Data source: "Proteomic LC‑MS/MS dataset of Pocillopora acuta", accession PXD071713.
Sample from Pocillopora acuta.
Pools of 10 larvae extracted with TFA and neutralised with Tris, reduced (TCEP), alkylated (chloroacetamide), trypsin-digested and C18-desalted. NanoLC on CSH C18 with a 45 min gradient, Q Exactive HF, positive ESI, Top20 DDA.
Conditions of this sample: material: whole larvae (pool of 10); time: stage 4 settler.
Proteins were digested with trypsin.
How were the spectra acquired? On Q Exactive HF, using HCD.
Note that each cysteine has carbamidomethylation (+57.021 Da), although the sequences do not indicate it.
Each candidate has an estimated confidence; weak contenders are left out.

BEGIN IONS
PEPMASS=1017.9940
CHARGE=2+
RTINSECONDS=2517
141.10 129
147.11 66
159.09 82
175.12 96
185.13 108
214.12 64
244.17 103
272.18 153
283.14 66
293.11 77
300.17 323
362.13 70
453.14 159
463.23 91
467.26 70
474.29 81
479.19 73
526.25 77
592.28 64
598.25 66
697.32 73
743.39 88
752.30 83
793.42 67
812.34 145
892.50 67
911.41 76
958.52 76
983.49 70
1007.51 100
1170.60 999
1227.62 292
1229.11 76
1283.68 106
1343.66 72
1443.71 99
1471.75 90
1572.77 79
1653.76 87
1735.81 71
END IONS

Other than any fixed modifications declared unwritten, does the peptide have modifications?
No, nothing to report.

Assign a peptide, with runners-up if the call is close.
1) IWYECIPDEANAVDVLK | 99%

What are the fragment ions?
* 147.11 = y1+
* 159.09 = imm(W)
* 272.18 = a2+
* 293.11 = internal YE
* 300.17 = b2+
* 453.14 = internal YEC
* 463.23 = b3+
* 474.29 = y4+
* 479.19 = internal WYE
* 592.28 = b4+
* 598.25 = internal PDEANA
* 752.30 = b5+
* 958.52 = y9+
* 1170.60 = y11+
* 1283.68 = y12+
* 1443.71 = y13+
* 1572.77 = y14+
* 1735.81 = y15+

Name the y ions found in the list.
y1, y4, y9, y11, y12, y13, y14 and y15.

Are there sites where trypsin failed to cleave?
Missed cleavages: none.

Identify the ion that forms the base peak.
m/z 1170.60 is labelled y11+, which refers to the last 11 residues (PDEANAVDVLK), charge 1+.

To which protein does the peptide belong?
Galectin (A0A5H2QI57, Pocillopora damicornis), residues 254 to 270 (not unique: other genes encoding it, 1).